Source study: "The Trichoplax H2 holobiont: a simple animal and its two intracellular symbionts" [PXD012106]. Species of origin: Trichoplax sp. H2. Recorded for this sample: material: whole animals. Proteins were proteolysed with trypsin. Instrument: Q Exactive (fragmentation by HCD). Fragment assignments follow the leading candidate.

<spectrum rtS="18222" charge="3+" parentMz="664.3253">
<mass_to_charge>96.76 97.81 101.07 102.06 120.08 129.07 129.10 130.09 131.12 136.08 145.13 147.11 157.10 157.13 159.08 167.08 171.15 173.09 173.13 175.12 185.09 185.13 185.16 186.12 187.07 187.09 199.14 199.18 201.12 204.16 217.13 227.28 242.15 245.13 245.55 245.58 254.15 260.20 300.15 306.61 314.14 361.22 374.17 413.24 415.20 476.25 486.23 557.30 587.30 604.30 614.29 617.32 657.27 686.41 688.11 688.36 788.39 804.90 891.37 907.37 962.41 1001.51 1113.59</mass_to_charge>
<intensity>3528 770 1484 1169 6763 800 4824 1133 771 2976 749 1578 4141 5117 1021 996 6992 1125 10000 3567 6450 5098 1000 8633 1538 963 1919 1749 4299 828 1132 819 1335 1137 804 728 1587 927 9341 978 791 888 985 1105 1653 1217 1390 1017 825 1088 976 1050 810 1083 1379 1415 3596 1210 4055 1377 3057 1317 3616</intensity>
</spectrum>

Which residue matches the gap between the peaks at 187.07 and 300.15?
The peaks are 113.08 apart, matching leucine or isoleucine (L/I) with residue mass 113.08.

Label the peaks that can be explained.
ion	m/z
immonium Q	101.07
immonium F	120.08
a2	159.08
y1	175.12
b2	187.07
internal LAG	242.15
b3	300.15
y3	361.22
b4	413.24
y4	476.25
y5	604.30
y8	891.37
y9	962.41

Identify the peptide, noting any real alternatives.
ADLIPSFTALAGDDQDSVR (prob. 0.90)

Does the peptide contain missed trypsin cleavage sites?
There are none.

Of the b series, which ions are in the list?
b2, b3 and b4.